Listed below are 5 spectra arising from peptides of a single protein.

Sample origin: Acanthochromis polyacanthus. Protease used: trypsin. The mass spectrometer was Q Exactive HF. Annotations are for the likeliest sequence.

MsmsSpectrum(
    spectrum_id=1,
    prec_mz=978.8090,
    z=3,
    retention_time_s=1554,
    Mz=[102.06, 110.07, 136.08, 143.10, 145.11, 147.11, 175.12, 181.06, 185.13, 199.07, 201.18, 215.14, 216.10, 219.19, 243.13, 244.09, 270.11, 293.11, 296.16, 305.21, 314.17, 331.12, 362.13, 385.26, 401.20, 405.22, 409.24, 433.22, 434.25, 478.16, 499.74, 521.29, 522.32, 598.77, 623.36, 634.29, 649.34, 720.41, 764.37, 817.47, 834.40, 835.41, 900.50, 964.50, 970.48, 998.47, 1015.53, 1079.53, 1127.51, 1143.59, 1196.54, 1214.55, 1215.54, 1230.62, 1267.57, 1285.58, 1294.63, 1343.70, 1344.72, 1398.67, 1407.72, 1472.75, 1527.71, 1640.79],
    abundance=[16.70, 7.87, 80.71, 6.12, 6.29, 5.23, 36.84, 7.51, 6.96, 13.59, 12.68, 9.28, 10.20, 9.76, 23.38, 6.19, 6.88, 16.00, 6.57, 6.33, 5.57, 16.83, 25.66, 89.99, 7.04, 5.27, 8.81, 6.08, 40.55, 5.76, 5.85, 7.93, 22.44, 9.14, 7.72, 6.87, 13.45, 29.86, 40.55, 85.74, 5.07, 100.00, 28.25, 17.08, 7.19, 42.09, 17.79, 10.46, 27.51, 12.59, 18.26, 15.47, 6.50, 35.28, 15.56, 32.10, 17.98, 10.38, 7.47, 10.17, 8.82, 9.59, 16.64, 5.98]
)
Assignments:
y1+ +R 175.12
y3+ +PI 385.26
y4+ +H 522.32
y5+ +T 623.36
y6+ +P 720.41
y7+ +P 817.47
y7++ 409.24
y8+ +M[+15.9949] 964.50
y9+ +D 1079.53
y11+ +SQ 1294.63
b1+ +[+304.2054]-E 434.25
b2+ +S 521.29
b3+ +Q 649.34
b4+ +D 764.37
b5+ +A 835.41
b6+ +Y 998.47
b7+ +E 1127.51
b8+ +S 1214.55
b9+ +A 1285.58
b10+ +L 1398.67
b11+ +E 1527.71
b12+ +I 1640.79
y8-CH4SO+ 900.50
y9-CH4SO+ 1015.53
y10-CH4SO+ 1143.59
y11-CH4SO+ 1230.62
y12-CH4SO+ 1343.70
y13-CH4SO+ 1472.75
b8-H2O+ 1196.54
b9-H2O+ 1267.57
internal-AL 185.13
internal-LE-CO 215.14
internal-SQ 216.10
internal-LE 243.13
internal-QD 244.09
internal-YE 293.11
internal-PPT 296.16
internal-ALE 314.17
internal-SQD 331.12
internal-ESAL 401.20
internal-SQDM[+15.9949] 478.16
imm. E 102.06
imm. H 110.07
imm. Y 136.08
cleaved tag 305.21
Interpretation: [+304.2054]-ESQDAYESALEISQDM[+15.9949]PPTHPIR [99%]

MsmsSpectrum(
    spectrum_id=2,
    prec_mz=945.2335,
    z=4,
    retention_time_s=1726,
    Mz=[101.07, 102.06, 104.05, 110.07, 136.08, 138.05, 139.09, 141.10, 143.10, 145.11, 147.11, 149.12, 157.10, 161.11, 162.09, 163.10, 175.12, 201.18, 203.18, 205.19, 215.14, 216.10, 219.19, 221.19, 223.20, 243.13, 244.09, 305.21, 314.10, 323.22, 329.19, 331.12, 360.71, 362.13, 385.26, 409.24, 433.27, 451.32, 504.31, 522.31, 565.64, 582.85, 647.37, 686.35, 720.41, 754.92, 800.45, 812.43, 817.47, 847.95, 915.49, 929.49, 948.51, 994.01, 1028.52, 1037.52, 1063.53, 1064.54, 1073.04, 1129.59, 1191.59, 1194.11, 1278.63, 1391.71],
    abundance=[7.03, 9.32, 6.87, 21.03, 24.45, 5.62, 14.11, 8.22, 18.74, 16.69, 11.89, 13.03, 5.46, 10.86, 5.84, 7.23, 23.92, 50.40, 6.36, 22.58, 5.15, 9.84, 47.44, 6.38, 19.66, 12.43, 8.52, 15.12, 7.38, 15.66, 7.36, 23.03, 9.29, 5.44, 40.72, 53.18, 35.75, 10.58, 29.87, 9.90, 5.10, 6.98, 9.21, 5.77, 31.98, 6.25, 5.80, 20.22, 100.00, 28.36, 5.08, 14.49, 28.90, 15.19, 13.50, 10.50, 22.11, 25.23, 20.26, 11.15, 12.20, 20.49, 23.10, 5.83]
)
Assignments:
y1+ +R 175.12
y3+ +PI 385.26
y4+ +H 522.31
y6+ +PT 720.41
y6++ 360.71
y7+ +P 817.47
y7++ 409.24
y8+ +M 948.51
y9+ +D 1063.53
y10+ +Q 1191.59
y11+ +S 1278.63
y12+ +I 1391.71
b1+ +[+304.2054]-Q 433.27
b2+ +A 504.31
b5++ +PMK[+304.2054] 582.85
b6++ +E 647.37
b8++ +SQ 754.92
b9++ +D 812.43
b10++ +A 847.95
b11++ +Y 929.49
b12++ +E 994.01
b13++ +S 1037.52
b14++ +A 1073.04
b15++ +L 1129.59
b16++ +E 1194.11
y7-NH3+ 800.45
b13-H2O++ 1028.52
b14-NH3++ 1064.54
internal-LE-CO 215.14
internal-SQ 216.10
internal-LE 243.13
internal-QD 244.09
internal-SQD 331.12
imm. Q 101.07
imm. E 102.06
imm. M 104.05
imm. H 110.07
imm. Y 136.08
cleaved tag 305.21
Interpretation: [+304.2054]-QAPMK[+304.2054]ESQDAYESALEISQDMPPTHPIR [99%]

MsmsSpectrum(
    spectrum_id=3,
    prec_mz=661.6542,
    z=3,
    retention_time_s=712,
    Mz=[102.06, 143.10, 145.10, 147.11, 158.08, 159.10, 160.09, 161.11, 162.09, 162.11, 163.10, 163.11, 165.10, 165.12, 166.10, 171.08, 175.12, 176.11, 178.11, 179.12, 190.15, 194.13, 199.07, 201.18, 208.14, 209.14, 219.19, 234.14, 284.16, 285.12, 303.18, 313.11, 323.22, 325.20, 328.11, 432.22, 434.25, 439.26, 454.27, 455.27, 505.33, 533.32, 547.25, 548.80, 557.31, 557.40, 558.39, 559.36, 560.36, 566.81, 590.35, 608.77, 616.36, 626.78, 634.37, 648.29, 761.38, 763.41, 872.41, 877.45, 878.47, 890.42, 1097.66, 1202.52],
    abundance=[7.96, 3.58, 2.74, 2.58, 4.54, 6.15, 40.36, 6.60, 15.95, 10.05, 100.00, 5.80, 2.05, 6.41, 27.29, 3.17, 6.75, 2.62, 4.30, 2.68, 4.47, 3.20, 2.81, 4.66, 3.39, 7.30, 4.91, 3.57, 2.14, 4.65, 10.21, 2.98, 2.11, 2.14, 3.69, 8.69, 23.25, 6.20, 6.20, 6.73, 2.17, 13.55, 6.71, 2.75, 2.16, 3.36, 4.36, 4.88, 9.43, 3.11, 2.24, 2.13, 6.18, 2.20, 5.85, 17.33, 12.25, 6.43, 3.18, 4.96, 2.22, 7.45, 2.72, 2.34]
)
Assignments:
y1+ +R 175.12
y2+ +Q 303.18
y3+ +E 432.22
y4+ +D 547.25
y5+ +T 648.29
y6+ +L 761.38
y7+ +E 890.42
b1+ +[+304.2054]-E 434.25
b2+ +V 533.32
b3+ +T 634.37
b4+ +E 763.41
b5+ +N 877.45
y7-H2O+ 872.41
b3-H2O+ 616.36
a2+ 505.33
imm. E 102.06
Interpretation: [+304.2054]-EVTENSEELTDEQR [99%]

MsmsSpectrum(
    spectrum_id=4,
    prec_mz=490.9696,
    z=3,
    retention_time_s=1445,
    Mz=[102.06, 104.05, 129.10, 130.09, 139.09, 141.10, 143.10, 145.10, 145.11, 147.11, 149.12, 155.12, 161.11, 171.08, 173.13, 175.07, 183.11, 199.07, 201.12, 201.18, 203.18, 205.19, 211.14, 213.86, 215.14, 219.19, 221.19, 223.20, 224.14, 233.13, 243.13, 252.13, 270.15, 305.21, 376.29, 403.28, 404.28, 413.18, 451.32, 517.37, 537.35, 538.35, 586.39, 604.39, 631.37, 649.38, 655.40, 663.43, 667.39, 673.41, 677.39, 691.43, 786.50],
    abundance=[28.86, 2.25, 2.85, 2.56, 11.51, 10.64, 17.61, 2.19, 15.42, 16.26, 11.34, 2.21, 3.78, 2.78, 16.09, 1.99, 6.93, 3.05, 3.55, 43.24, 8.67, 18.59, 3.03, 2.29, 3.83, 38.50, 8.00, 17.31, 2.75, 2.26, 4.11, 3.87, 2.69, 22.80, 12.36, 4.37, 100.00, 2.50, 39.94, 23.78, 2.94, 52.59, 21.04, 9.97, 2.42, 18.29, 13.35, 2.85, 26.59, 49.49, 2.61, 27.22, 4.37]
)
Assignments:
y1+ +K[+304.2054] 451.32
y2+ +S 538.35
y3+ +E 667.39
b1+ +[+304.2054]-V 404.28
b2+ +L 517.37
b3+ +S 604.39
b4+ +S 691.43
y3-H2O+ 649.38
b3-H2O+ 586.39
b4-H2O+ 673.41
b5-H2O+ 786.50
a1+ 376.29
a4+ 663.43
internal-LS-CO 173.13
internal-SS 175.07
internal-LS-H2O 183.11
internal-LS 201.12
internal-IE-CO 215.14
internal-IE 243.13
imm. E 102.06
cleaved tag 305.21
Interpretation: [+304.2054]-VLSSIESK[+304.2054] [99%]

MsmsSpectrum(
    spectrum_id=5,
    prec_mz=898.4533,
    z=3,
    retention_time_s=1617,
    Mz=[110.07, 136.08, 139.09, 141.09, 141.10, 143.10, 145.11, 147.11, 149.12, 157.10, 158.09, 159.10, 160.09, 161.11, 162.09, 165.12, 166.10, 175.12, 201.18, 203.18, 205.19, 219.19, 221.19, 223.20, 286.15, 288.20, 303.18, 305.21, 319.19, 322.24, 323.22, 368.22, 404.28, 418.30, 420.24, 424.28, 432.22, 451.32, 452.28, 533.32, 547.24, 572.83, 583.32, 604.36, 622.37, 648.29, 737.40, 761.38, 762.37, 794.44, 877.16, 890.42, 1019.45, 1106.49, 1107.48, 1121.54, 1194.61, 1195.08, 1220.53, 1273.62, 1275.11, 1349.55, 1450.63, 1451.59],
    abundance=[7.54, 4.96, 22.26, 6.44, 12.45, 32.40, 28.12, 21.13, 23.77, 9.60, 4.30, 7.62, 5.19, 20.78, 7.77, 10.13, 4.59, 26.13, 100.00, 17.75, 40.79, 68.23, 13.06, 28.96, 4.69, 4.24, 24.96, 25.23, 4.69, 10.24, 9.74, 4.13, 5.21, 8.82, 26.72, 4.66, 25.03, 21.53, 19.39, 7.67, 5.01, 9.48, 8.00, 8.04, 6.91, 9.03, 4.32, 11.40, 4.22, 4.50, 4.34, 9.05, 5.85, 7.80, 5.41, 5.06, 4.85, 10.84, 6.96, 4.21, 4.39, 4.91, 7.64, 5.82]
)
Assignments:
y1+ +R 175.12
y2+ +Q 303.18
y3+ +E 432.22
y4+ +D 547.24
y5+ +T 648.29
y6+ +L 761.38
y7+ +E 890.42
y8+ +E 1019.45
y9+ +S 1106.49
y10+ +N 1220.53
y12+ +TE 1450.63
y16++ 1121.54
b1+ +[+304.2054]-F 452.28
b2+ +M 583.32
b4++ +K[+304.2054]E 572.83
b5++ +V 622.37
b8++ +TEN 794.44
y1-NH3+ 158.09
y2-NH3+ 286.15
a1+ 424.28
cleaved tag 305.21
Interpretation: [+304.2054]-FMK[+304.2054]EVTENSEELTDEQR [99%]

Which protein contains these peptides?
14-3-3 protein zeta-like (A0A3Q1F6K3).

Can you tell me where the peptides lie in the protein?
FMKEVTENSEELTDEQR (27-43), EVTENSEELTDEQR (30-43), VLSSIESK (63-70), QAPMKESQDAYESALEISQDMPPTHPIR (139-166), ESQDAYESALEISQDMPPTHPIR (144-166).

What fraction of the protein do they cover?
They cover 53 of 249 residues (21%).